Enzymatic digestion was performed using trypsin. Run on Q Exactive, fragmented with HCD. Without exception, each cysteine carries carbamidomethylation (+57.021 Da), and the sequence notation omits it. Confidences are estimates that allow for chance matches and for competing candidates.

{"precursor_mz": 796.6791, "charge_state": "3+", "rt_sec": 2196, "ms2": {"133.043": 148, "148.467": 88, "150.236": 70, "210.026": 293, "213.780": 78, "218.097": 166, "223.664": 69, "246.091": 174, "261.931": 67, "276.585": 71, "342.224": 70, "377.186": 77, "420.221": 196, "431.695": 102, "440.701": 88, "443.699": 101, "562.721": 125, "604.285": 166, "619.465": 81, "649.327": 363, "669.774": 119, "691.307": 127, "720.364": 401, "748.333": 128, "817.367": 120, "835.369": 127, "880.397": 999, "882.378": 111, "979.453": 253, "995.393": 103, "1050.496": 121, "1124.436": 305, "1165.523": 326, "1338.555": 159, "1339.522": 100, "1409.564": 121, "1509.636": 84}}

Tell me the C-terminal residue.
Arginine, R.

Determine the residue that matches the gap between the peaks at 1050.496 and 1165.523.
gap=115.027; residue=aspartate (D); residue mass=115.027

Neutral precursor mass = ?
The neutral mass is 2387.015 Da, from (m/z − 1.00728) × 3.

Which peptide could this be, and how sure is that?
RDGFGASGSCEVDAVCATQSGTR (99%)

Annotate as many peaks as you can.
immonium C(cam) (133.043), y4 (420.221), y8-H2O²⁺ (431.695), y8²⁺ (440.701), b11²⁺ (562.721), b6 (604.285), y6 (649.327), b13²⁺ (669.774), b7 (691.307), y7 (720.364), b8 (748.333), b9-H2O (817.367), b9 (835.369), y8 (880.397), y9 (979.453), b10 (995.393), y10 (1050.496), b11 (1124.436), y11 (1165.523), b13 (1338.555), b14 (1409.564)

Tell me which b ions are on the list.
b6, b7, b8, b9, b10, b11, b13 and b14.

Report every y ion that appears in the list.
y4, y6, y7, y8, y9, y10 and y11.

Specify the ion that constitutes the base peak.
You are looking at y8 at m/z 880.397, which corresponds to the last 8 residues (CATQSGTR), charge 1+.